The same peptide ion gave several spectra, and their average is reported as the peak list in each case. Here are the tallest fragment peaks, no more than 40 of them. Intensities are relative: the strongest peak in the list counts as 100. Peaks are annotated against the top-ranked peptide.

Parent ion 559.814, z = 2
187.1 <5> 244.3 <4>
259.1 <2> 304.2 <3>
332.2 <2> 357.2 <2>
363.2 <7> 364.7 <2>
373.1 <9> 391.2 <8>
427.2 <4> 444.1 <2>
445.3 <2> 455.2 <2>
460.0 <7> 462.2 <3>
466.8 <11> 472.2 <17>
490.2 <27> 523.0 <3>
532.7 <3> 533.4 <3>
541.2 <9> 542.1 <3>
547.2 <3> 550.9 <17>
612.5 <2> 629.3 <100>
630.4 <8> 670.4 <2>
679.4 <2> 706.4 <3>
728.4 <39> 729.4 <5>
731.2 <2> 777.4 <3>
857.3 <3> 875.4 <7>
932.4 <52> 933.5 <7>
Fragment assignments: y3 at 332.2; y4 at 445.3; y6 at 629.3; y7 at 728.4; y8 at 875.4; y9 at 932.4; y9 2+ at 466.8; b2 at 187.1; b4 at 391.2; b5 at 490.2; y4-H2O at 427.2; b4-H2O at 373.1; b5-H2O at 472.2; a4 at 363.2; a5 at 462.2; parent-H2O 2+ at 550.9; y6 isotope at 630.4; y7 isotope at 729.4; y9 isotope at 933.5
Rank 1: SVGFVPSLGQK
Estimated confidence: 99%
Modifications: none
Elemental formula: C51H83N13O15
Theoretical neutral mass: 1117.6132 Da
Cleavages seen: 6 of 10
From protein: IMP-specific 5'-nucleotidase 1 (isn1, O14349)
Protein's organism: Schizosaccharomyces pombe

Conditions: In terms of species, the sample is from Schizosaccharomyces pombe. The fragments were produced by CID. Fragments were measured at unit resolution, so match them within 0.5 m/z.